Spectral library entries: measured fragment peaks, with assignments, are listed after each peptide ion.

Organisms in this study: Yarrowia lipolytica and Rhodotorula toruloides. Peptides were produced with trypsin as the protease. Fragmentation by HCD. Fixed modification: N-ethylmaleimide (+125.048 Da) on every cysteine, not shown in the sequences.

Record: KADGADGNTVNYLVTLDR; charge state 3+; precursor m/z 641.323
120.08	7	?
129.10	8	?
136.07	33	immonium Y
173.13	4	?
175.12	9	y1
178.33	6	?
185.16	4	?
210.09	6	?
227.18	7	?
237.13	4	?
249.16	27	?
250.12	6	?
277.15	10	?
283.14	6	?
299.13	7	b7-H2O^2
302.14	100	?
331.13	9	?
334.18	4	?
340.26	4	?
391.20	4	internal NYL
393.18	8	?
403.23	6	y3
406.68	14	b9-H2O^2
415.22	16	?
415.69	8	b9^2
442.22	4	?
476.18	8	?
478.20	5	?
483.27	8	?
504.28	28	y4
522.24	4	b11^2
583.30	5	?
584.74	5	?
595.26	6	b12-NH3^2
603.35	45	y5
603.78	16	b12^2
619.32	6	?
623.25	7	?
716.44	25	y6
729.32	8	b8
750.36	11	?
796.44	5	?
797.45	9	?
800.32	4	?
801.33	9	?
812.36	14	b9-H2O
813.34	4	b9-NH3
830.37	25	b9
864.41	5	?
879.51	17	y7
929.45	9	b10
948.40	4	?
960.36	9	?
964.54	8	?
965.54	29	?
993.55	56	y8
1004.42	11	?
1005.42	46	?
1027.48	5	?
1035.49	6	?
1043.49	14	b11
1123.42	5	?
1168.49	13	?
1206.56	10	b12
Estimated confidence: 99%

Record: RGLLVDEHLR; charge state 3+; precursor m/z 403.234
110.07	26	immonium H
129.10	2	?
136.08	7	?
157.11	3	y1-H2O
158.09	3	y1-NH3
175.12	31	y1
178.33	4	?
185.16	10	?
187.11	2	internal VD-CO
213.13	27	y3^2
215.10	4	internal VD
221.10	5	?
234.14	5	?
246.94	2	?
247.11	6	?
247.94	3	?
249.10	10	internal EH-H2O
251.15	4	internal HL
267.11	4	internal EH
268.17	3	?
268.65	38	y4-H2O^2
277.66	13	y4^2
288.20	43	y2
298.19	5	?
299.22	13	a3
309.17	4	?
323.91	6	?
324.91	20	?
324.95	3	?
327.21	50	b3
335.17	14	y5^2
342.92	8	?
382.14	5	internal DEH
384.70	6	y6^2
392.88	4	?
395.28	4	?
397.23	10	precursor-H2O^3
408.24	3	y3-NH3
412.30	37	a4
423.27	3	b4-NH3
425.26	37	y3
440.30	100	b4
446.75	2	?
458.31	5	?
460.75	3	b8^2
511.37	10	a5
536.29	9	y4-H2O
539.37	14	b5
548.24	4	?
554.30	33	y4
556.39	4	?
582.41	8	?
593.30	8	?
637.36	6	b6-NH3
651.31	5	y5-H2O
652.30	6	y5-NH3
654.39	59	b6
669.33	76	y5
679.32	5	?
692.36	6	?
750.39	3	y6-H2O
755.44	5	a7
768.40	14	y6
783.43	16	b7
Estimated confidence: 99%

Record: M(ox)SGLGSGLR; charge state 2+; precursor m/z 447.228
110.07	2	?
125.07	2	?
129.10	2	?
136.08	3	?
143.08	6	?
143.12	2	?
147.11	2	?
158.09	2	y1-NH3
166.05	2	?
170.06	2	?
171.08	6	b2-CH4SO
175.12	8	y1
178.33	2	?
189.07	2	?
190.05	2	?
200.07	2	?
207.08	19	a2
210.09	3	?
212.14	3	?
217.06	3	b2-H2O
228.10	2	b3-CH4SO
235.07	39	b2
240.13	10	?
268.13	11	?
274.09	4	b3-H2O
288.20	2	y2
292.10	18	b3
296.12	3	?
297.16	2	?
313.19	2	?
316.94	4	?
345.22	11	y3
353.14	2	?
355.70	2	?
359.17	2	?
363.70	2	?
364.71	26	y8-H2O^2
369.70	3	?
377.19	6	a4
378.70	5	?
383.70	5	?
386.94	5	?
387.17	2	b4-H2O
405.18	4	b4
406.22	10	?
415.23	23	y4-NH3
429.22	3	?
429.71	3	?
432.26	17	y4
438.22	18	precursor-H2O^2
438.72	16	precursor-NH3^2
471.27	3	y5-H2O
472.25	3	y5-NH3
489.28	100	y5
584.33	2	?
602.36	26	y6
659.38	65	y7
669.37	2	?
726.39	3	?
728.40	7	y8-H2O
738.39	3	?
746.41	37	y8
747.39	2	?
756.40	32	?
Estimated confidence: 99%

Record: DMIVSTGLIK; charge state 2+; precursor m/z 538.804
120.08	1	?
147.11	3	y1
171.08	19	?
185.16	7	internal IV-CO
213.16	4	internal IV
217.14	1	?
219.08	58	a2
229.06	3	b2-H2O
247.07	54	b2
260.20	5	y2
315.14	1	?
332.16	1	a3
342.15	1	b3-H2O
359.19	2	internal STGL
360.16	22	b3
406.76	1	y8-H2O^2
415.77	3	y8^2
430.30	3	y4
440.25	1	?
454.26	1	?
458.26	2	?
459.23	3	b4
472.28	3	?
494.22	3	?
531.35	6	y5
543.35	1	?
571.34	3	?
618.38	53	y6
699.44	2	y7-H2O
717.45	100	y7
830.53	56	y8
971.56	1	?
Estimated confidence: 99%

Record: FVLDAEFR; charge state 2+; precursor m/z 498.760
120.08	29	immonium F
175.12	2	y1
178.31	1	?
185.16	1	?
219.15	67	a2
229.12	2	internal LD
247.14	25	b2
322.19	7	y2
375.69	2	y6^2
451.23	2	y3
522.27	20	y4
637.29	29	y5
750.38	100	y6
849.44	9	y7
Estimated confidence: 99%